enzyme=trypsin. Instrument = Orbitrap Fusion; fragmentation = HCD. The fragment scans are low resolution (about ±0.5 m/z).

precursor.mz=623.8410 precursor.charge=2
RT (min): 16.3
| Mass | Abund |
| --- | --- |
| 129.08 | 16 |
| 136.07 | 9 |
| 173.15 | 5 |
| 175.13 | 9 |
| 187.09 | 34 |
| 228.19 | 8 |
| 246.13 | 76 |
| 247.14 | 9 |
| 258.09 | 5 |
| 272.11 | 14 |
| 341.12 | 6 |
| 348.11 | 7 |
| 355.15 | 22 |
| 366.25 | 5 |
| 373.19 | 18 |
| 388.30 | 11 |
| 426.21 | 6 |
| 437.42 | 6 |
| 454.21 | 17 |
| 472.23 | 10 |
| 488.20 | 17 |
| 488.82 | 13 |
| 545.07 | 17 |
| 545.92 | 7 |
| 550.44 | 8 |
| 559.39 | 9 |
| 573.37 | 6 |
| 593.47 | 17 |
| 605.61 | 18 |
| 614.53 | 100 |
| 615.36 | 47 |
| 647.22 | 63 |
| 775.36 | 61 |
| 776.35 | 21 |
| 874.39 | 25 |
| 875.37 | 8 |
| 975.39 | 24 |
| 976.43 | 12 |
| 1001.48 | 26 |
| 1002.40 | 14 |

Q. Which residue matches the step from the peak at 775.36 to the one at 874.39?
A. gap=99.03; residue=valine (V); residue mass=99.07

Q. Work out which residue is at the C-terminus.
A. Arginine (R)

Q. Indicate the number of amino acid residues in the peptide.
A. It contains 12 residues.

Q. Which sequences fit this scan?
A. TGITVKGTQDAR
Confidence in the match: firm, 99%
Close rivals: none

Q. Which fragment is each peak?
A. y1 = 175.13, y2 = 246.13, y6 = 647.22, y7 = 775.36, y7++ = 388.30, y8 = 874.39, y9 = 975.39, y9++ = 488.20, y10++ = 545.07, b3 = 272.11, b4 = 373.19, b5 = 472.23, b10 = 1001.48, y2-H2O = 228.19, b4-H2O = 355.15, b5-H2O = 454.21, p-H2O++ = 614.53, y7 iso1 = 776.35, y8 iso1 = 875.37, y9 iso1 = 976.43, b10 iso1 = 1002.40

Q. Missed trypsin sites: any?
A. 1, after K6.